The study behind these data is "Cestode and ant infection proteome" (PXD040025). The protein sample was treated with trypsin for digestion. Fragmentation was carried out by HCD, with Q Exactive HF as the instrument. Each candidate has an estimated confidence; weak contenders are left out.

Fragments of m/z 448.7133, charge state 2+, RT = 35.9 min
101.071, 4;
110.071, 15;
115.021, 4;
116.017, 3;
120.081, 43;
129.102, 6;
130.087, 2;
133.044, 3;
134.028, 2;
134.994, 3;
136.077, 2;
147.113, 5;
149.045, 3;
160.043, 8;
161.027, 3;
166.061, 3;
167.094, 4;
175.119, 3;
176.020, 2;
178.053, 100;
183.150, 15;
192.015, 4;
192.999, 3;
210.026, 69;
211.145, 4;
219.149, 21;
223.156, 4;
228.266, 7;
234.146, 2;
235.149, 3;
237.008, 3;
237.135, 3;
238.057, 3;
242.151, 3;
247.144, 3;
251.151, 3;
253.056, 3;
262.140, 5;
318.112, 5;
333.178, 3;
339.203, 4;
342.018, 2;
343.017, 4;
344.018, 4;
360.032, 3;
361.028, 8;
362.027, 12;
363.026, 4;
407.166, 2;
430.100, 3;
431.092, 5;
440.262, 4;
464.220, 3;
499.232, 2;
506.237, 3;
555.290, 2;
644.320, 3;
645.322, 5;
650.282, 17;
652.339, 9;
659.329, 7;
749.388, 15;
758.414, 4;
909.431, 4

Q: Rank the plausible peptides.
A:
1. FVGEMADK (0.95)

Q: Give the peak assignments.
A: {"120.081": "Imm-F", "219.149": "a2", "650.282": "y6", "129.102": "y1-H2O", "262.140": "y2", "147.113": "y1", "464.220": "y4", "333.178": "y3", "247.144": "b2", "130.087": "y1-NH3"}